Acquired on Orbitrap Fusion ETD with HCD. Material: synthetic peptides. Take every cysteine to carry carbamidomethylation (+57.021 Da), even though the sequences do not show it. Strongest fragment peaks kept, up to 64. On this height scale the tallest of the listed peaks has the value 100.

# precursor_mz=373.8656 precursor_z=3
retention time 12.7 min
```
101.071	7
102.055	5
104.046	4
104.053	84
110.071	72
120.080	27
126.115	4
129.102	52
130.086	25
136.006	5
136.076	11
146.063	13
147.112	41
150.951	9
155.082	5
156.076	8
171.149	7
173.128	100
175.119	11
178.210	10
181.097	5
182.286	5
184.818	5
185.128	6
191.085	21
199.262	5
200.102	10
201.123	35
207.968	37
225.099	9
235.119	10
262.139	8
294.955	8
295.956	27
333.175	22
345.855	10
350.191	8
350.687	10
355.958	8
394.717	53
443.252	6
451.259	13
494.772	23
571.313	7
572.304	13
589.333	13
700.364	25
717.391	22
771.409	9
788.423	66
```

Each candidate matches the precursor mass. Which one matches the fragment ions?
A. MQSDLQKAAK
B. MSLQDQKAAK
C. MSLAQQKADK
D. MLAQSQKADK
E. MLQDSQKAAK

C

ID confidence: confident, 99%
Fragment annotation:
| m/z | ion |
|---|---|
| 101.071 | Imm-Q |
| 104.053 | Imm-M |
| 129.102 | y1-H2O+ |
| 130.086 | y1-NH3+ |
| 147.112 | y1+ |
| 173.128 | internal SL-CO |
| 185.128 | internal LA |
| 191.085 | a2+ |
| 200.102 | internal AQ |
| 201.123 | internal SL |
| 262.139 | y2+ |
| 333.175 | y3+ |
| 350.191 | y6-H2O++ |
| 350.687 | y6-NH3++ |
| 394.717 | y7++ |
| 443.252 | y4-H2O+ |
| 451.259 | y8++ |
| 494.772 | y9++ |
| 571.313 | y5-H2O+ |
| 572.304 | y5-NH3+ |
| 589.333 | y5+ |
| 700.364 | y6-NH3+ |
| 717.391 | y6+ |
| 771.409 | y7-NH3+ |
| 788.423 | y7+ |